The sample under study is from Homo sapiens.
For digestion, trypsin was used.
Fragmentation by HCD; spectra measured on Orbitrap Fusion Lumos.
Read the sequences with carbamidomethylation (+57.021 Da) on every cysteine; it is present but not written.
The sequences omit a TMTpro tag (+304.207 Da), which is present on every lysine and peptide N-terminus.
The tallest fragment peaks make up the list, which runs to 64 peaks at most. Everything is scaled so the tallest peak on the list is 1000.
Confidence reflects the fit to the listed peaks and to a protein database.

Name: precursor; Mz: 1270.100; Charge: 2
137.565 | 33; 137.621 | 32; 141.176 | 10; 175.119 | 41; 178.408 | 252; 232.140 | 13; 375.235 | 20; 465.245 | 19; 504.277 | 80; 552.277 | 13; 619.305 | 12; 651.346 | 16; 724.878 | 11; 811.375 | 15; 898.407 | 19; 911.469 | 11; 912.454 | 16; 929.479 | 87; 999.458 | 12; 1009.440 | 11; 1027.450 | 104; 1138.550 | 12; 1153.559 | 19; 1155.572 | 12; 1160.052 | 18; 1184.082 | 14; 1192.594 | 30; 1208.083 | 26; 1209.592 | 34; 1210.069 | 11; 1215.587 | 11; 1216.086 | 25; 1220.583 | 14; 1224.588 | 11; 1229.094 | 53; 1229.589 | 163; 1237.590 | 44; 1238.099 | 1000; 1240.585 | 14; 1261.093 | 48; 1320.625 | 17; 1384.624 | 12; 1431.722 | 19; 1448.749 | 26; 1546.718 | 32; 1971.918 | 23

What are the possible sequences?
  CSVCSEPIM(+15.99)PEPGRDETVR	99%

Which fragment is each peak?
precursor-CH4SO^2+ 1238.099
b(6) 1027.450
y(8) 929.479
y(4) 504.277
precursor-H2O^2+ 1261.093
b(8) 1237.590
y(1) 175.119
a(8) 1209.592
b(11)-CH4SO 1546.718
y(13)-CH4SO 1448.749
b(15)-CH4SO 1971.918
y(3) 375.235
b(5) 898.407
b(1) 465.245
b(9)-CH4SO 1320.625
y(8)-NH3 912.454
b(3) 651.346
b(4) 811.375
b(2) 552.277
y(5) 619.305
b(9) 1384.624
y(10) 1155.572
y(10)-NH3 1138.550
a(6) 999.458
b(6)-H2O 1009.440
y(8)-H2O 911.469

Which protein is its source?
Zyxin (ZYX, Q15942), residues 504 to 522.

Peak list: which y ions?
y1, y3, y4, y5, y8 and y10.